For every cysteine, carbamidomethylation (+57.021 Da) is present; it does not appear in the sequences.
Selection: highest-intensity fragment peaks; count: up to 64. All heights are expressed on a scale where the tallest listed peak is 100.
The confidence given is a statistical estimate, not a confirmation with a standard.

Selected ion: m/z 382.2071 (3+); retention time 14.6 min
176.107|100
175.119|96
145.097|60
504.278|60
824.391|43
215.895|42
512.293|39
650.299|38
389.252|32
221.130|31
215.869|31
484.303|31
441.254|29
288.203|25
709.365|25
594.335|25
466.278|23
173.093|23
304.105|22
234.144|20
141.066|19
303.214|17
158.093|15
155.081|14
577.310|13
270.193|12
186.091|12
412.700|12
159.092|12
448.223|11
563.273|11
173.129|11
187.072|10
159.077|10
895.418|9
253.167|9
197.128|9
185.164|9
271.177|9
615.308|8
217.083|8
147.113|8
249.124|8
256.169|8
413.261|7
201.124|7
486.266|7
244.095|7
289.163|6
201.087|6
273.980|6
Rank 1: IRGNAEDTLR, 0.99
Mass error: -0.1 ppm
Explained intensity: 37%
Backbone bonds with an ion: 7 of 9
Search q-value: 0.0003
Source protein: Plectin (PLEC, A0A3Q1MRS3)
Position in protein: 2118-2127
Neutral mass: 1143.599 Da
Identified fragments:
  158.09 y1-NH3
  175.12 y1
  221.13 b4^2+
  253.17 b2-NH3
  270.19 b2
  271.18 y2-NH3
  288.20 y2
  389.25 y3
  413.26 a4
  441.25 b4
  484.30 a5
  486.27 y4-H2O
  504.28 y4
  512.29 b5
  615.31 y5-H2O
Likely co-fragmented peptide: FTADDQYKR [z=3] - b2 249.12, y2 303.21, y3 466.28, y4 594.34, y5 709.37, y6 824.39

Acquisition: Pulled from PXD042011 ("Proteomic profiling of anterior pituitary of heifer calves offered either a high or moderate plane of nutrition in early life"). The material is from Bos taurus. The sample: material: anterior pituitary; time: 21 weeks of age. The digesting enzyme was trypsin. Spectra were recorded on Q Exactive HF using HCD fragmentation.